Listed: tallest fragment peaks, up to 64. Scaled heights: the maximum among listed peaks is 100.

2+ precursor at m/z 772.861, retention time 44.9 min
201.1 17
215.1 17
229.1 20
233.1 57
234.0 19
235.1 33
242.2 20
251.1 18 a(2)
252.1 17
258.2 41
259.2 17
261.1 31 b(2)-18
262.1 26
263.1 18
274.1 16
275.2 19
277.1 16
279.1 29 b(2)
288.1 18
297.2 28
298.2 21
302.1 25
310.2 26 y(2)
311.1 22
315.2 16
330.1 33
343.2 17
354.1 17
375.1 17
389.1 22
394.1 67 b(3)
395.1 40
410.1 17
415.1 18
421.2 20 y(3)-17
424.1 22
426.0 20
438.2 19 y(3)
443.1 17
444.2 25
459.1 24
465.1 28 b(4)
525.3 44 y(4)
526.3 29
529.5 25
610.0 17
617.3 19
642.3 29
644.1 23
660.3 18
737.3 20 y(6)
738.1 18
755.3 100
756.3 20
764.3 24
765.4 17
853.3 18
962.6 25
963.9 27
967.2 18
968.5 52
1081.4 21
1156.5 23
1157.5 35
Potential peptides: {"YDDAIDDVISQYK": "high, 99%"}
Modifications: none; Calculated monoisotopic mass: 1543.7042 Da; Share of listed intensity explained: 18%; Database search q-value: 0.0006; Observed mass: 1543.707 Da; Residues the ladder does not order: Y1-D2, I5-D7, V8-I9, Y12-K13

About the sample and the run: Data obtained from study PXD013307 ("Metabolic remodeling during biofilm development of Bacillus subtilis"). Origin (species): Bacillus subtilis subsp. subtilis NCIB 3610 = ATCC 6051 = DSM 10. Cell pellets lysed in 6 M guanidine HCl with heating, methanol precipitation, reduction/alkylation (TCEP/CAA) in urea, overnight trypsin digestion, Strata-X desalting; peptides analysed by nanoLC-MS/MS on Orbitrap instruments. Sample conditions: strain: NCIB 3610; material: pellicle biofilm cells; time: 32 h. Digest: trypsin. The fragmentation method was HCD. MS2 resolution: low (0.5 m/z tolerance).